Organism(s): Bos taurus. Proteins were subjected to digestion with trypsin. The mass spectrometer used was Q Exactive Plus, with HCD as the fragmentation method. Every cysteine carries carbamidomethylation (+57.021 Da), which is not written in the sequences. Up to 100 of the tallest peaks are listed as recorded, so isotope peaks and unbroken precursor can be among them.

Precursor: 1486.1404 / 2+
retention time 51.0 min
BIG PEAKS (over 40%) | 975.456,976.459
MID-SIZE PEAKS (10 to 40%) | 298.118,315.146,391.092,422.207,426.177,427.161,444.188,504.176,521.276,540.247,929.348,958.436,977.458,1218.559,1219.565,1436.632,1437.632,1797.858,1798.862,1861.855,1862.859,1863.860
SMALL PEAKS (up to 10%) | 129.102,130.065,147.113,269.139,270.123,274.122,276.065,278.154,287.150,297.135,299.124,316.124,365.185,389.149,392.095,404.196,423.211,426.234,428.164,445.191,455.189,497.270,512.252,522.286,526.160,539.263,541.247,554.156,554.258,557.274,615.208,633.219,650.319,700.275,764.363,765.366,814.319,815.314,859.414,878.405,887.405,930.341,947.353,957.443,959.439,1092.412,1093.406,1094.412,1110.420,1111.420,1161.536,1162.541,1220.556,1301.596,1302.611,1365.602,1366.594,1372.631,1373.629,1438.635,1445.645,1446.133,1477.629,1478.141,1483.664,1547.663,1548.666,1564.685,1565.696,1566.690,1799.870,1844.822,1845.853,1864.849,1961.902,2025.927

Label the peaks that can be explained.
129.102 → y1-H2O
147.113 → y1
274.122 → internal IC
276.065 → internal CD
278.154 → y2
287.150 → a2
297.135 → b2-H2O
298.118 → b2-NH3
299.124 → b2-NH3+i
315.146 → b2
365.185 → y3
389.149 → internal ICD
391.092 → internal CDD
392.095 → internal CDD+i
404.196 → y4-H2O
422.207 → y4
423.211 → y4+i
426.177 → b3-H2O
426.234 → internal PSLQ
427.161 → b3-NH3
428.164 → b3-NH3+i
444.188 → b3
445.191 → b3+i
455.189 → internal PNNE
497.270 → internal PSLQA
504.176 → internal ICDD
521.276 → y5
539.263 → b4-H2O
540.247 → b4-NH3
541.247 → b4-NH3+i
554.156 → internal CDDY
554.258 → internal PNNEV
557.274 → b4
650.319 → y6
700.275 → b5-NH3
764.363 → y7
765.366 → y7+i
814.319 → b6-H2O
878.405 → y8
929.348 → b7-H2O
947.353 → b7
957.443 → y9-H2O
958.436 → y9-NH3
959.439 → y9-NH3+i
975.456 → y9
976.459 → y9+i
977.458 → y9+2i
1092.412 → b8-H2O
1110.420 → b8
1111.420 → b8+i
1161.536 → y10
1162.541 → y10+i
1218.559 → y11
1219.565 → y11+i
1301.596 → y12-CH4SO
1365.602 → y12
1366.594 → y12+i
1372.631 → y13-CH4SO
1373.629 → y13-CH4SO+i
1436.632 → y13
1437.632 → y13+i
1438.635 → y13+2i
1477.629 → precursor-NH3^2
1478.141 → precursor-NH3^2+i
1547.663 → y14-NH3
1548.666 → y14-NH3+i
1564.685 → y14
1565.696 → y14+i
1566.690 → y14+2i
1797.858 → y17-CH4SO
1798.862 → y17-CH4SO+i
1799.870 → y17-CH4SO+2i
1844.822 → y17-NH3
1861.855 → y17
1862.859 → y17+i
1863.860 → y17+2i
1864.849 → y17+3i

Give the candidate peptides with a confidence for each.
QWEICDDYPSLQAM[Oxidation]GWPNNEVGSMK
Posterior probability: 99%
Other possibilities: none close

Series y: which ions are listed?
y1, y2, y3, y4, y5, y6, y7, y8, y9, y10, y11, y12, y13, y14 and y17.